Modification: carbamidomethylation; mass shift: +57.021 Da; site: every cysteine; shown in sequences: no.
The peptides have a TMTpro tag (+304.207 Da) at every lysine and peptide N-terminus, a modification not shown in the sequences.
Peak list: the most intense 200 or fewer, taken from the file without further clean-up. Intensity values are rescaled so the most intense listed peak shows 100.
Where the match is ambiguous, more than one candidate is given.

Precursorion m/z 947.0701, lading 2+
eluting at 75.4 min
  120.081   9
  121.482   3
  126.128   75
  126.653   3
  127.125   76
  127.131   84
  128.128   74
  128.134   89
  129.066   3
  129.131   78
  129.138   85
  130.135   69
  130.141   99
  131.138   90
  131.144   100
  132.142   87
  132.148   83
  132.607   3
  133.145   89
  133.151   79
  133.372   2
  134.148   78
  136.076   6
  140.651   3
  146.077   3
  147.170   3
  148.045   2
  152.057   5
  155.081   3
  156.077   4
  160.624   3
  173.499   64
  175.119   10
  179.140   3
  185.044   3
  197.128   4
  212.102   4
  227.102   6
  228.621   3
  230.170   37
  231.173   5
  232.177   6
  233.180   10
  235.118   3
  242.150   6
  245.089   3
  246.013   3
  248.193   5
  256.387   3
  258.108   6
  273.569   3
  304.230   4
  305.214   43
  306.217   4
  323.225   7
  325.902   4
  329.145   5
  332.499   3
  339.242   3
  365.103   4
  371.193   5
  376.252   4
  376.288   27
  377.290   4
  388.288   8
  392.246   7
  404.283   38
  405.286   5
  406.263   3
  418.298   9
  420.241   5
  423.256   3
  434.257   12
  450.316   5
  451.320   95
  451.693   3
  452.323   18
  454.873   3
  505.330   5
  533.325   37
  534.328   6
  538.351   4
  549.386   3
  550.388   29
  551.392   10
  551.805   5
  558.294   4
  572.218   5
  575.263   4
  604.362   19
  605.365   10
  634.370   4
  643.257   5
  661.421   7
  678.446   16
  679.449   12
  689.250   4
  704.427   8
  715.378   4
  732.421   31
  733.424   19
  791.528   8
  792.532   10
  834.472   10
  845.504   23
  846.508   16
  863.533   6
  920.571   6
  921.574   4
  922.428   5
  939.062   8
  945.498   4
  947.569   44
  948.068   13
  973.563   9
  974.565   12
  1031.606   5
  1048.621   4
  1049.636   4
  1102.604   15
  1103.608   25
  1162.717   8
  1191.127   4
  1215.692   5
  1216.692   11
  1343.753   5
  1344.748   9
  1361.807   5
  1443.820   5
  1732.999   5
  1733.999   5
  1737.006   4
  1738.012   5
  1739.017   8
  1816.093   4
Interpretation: VEAQLQELQVK
ID confidence: secure, 99%
Lower-ranked matches: none
Molecular formula: C72[13C]14H147N17[15N]4O25 | Intensity explained: 77% | Bond coverage: 10 of 10 | From protein: Myosin-9 (Myh9, Q62812) | Position in protein: 1250-1260 | Species: Rattus norvegicus | Measured neutral mass: 1892.126 Da | Stretches of unproven order: none
Assignments: 126.128: tag reporter, 127.125: tag reporter, 127.131: tag reporter, 128.128: tag reporter, 128.134: tag reporter, 129.131: tag reporter, 129.138: tag reporter, 130.135: tag reporter, 130.141: tag reporter, 131.138: tag reporter, 131.144: tag reporter, 132.142: tag reporter, 132.148: tag reporter, 133.145: tag reporter, 133.151: tag reporter, 134.148: tag reporter, 242.150: int(QL), 258.108: int(QE), 305.214: cleaved tag, 306.217: cleaved tag M+1, 329.145: int(EAQ), 371.193: int(LQE), 376.288: a1, 377.290: a1 M+1, 404.283: b1, 405.286: b1 M+1, 451.320: y1, 452.323: y1 M+1, 505.330: a2, 533.325: b2, 534.328: b2 M+1, 550.388: y2, 551.392: y2 M+1, 604.362: b3, 605.365: b3 M+1, 661.421: y3-NH3, 678.446: y3, 679.449: y3 M+1, 704.427: a4, 732.421: b4, 733.424: b4 M+1, 791.528: y4, 845.504: b5, 846.508: b5 M+1, 920.571: y5, 921.574: y5 M+1, 973.563: b6, 1031.606: y6-NH3, 1048.621: y6, 1102.604: b7, 1215.692: b8, 1343.753: b9

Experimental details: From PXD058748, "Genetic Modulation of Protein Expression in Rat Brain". The material is from Rattus norvegicus. The sample: material: whole brain. Proteolytic enzyme: trypsin. Precursors were fragmented using HCD; instrument: Orbitrap Fusion.